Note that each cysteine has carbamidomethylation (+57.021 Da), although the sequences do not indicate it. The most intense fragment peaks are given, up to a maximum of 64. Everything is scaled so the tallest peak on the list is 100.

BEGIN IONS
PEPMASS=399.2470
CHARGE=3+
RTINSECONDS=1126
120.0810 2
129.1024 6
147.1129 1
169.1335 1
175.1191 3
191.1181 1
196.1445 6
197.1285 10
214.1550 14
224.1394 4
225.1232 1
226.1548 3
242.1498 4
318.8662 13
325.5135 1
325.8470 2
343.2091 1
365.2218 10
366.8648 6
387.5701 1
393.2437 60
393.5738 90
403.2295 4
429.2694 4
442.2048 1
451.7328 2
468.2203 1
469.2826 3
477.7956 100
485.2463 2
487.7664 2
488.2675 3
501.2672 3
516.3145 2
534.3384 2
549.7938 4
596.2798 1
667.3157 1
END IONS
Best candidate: QLPKPRTSLR (99%)
Modifications: none; Calculated monoisotopic mass: 1194.7197 Da; Mass error: -0.4 ppm; Order not shown by the fragments: P5-L9
Explained peaks:
  175.12 y(1)
  365.22 y(6)++
  429.27 y(7)++
  477.80 y(8)++
  318.87 y(8)+++
  534.34 y(9)++
  242.15 b(2)
  469.28 y(8)-NH3++
  224.14 b(2)-H2O
  225.12 b(2)-NH3
  214.16 a(2)
  393.24 p-H2O+++
  393.57 p-NH3+++
  226.15 internal PK

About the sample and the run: Sample details: run type: standard. Ions fragmented via HCD. Material: synthetic peptides.